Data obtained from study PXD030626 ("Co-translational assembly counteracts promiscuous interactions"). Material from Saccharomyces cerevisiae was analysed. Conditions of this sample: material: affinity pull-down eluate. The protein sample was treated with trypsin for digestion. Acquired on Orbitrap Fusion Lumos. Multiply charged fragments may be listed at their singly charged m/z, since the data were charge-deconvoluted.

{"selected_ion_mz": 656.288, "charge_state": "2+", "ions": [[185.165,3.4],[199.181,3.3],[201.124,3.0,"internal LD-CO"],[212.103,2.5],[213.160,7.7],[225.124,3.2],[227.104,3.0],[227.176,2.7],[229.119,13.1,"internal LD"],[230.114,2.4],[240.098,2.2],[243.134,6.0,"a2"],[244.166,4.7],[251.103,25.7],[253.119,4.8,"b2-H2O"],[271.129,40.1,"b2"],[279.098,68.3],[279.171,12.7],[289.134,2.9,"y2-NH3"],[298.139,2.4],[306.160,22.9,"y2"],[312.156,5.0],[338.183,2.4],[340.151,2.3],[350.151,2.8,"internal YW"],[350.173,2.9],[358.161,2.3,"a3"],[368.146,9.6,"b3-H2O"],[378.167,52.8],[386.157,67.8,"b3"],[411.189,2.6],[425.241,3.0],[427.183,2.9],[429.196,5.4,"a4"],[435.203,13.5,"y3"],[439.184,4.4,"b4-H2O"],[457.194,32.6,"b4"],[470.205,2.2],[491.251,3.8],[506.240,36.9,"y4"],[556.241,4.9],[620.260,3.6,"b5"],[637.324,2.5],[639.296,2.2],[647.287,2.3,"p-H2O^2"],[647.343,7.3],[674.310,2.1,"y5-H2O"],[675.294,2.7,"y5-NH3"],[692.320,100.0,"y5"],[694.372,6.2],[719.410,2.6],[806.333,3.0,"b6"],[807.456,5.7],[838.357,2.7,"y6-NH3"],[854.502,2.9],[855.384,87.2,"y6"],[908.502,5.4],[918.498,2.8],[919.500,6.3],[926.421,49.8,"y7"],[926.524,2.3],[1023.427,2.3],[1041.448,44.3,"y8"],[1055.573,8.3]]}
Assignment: (fo)-ELDAYWAEMR
Confidence: 85%
Alternative assignments: none of these - 15%
PTMs: formylation on the N-terminus
Matched intensity: 66%